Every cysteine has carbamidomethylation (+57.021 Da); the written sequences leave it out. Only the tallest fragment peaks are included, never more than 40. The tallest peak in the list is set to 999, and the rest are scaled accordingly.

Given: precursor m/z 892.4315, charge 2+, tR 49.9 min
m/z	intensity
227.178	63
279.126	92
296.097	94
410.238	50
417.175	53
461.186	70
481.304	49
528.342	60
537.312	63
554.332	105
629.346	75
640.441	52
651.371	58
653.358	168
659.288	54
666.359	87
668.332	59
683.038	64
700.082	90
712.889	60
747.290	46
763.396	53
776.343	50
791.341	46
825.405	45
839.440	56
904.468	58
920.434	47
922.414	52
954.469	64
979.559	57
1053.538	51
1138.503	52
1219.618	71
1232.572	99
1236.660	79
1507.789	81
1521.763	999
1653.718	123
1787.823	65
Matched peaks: 651.371 y5, 1236.660 y11, 1521.763 y14, 417.175 b4, 904.468 y8-H2O, 1219.618 y11-NH3
Best match: DFPGMNISVDGDYIIK, probability 90%
PTMs: none | Formula: C80H122N18O26S | Intensity explained: 36% | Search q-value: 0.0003

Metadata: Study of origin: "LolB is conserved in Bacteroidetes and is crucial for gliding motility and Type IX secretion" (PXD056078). The sample is from Flavobacterium johnsoniae. The peptides result from digestion with trypsin. Which instrument? timsTOF Pro.